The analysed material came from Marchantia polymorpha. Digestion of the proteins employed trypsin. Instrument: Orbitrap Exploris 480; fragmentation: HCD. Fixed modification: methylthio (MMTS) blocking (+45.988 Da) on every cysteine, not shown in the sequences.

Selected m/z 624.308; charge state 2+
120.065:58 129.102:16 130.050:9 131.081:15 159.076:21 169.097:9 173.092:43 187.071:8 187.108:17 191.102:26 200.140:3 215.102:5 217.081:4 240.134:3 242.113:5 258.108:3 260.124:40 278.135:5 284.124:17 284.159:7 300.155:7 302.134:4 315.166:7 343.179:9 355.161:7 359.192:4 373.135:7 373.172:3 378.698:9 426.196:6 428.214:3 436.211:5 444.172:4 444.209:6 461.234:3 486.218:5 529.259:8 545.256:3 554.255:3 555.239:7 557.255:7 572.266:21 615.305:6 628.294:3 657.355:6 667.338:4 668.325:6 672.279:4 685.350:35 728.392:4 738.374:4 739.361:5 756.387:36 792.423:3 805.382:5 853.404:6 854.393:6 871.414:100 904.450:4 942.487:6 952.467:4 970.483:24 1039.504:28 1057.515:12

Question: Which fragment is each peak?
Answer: 120.065 is y1 +T, 191.102 is y2 +A, 278.135 is y3 +S, 200.140 is b2 +KA, 315.166 is b3 +D, 444.209 is b4 +E, 572.266 is b5 +Q, 685.350 is b6 +L, 343.179 is b6^2, 756.387 is b7 +A, 378.698 is b7^2, 871.414 is b8 +D, 436.211 is b8^2, 970.483 is b9 +V, 1057.515 is b10 +S, 529.259 is b10^2, 173.092 is y2-H2O, 260.124 is y3-H2O, 359.192 is y4-H2O, 545.256 is y6-H2O, 426.196 is b4-H2O, 554.255 is b5-H2O, 555.239 is b5-NH3, 667.338 is b6-H2O, 668.325 is b6-NH3, 738.374 is b7-H2O, 739.361 is b7-NH3, 853.404 is b8-H2O, 854.393 is b8-NH3, 952.467 is b9-H2O, 1039.504 is b10-H2O, 657.355 is a6, 728.392 is a7, 942.487 is a9, 615.305 is precursor-H2O^2, 131.081 is internal-SA-CO, 159.076 is internal-SA, 169.097 is internal-VS-H2O, 187.071 is internal-AD, 187.108 is internal-VS, 215.102 is internal-DV, 258.108 is internal-EQ, 284.124 is internal-DVS-H2O, 300.155 is internal-LAD, 302.134 is internal-DVS, 373.135 is internal-DEQ, 373.172 is internal-ADVS, 428.214 is internal-QLAD, 444.172 is internal-ADEQ, 486.218 is internal-DEQL

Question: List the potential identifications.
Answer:
1) KADEQLADVSAT [confident, 99%]

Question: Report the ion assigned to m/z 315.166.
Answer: Identity of m/z 315.166: b3 - the first 3 residues (KAD), charge 1+.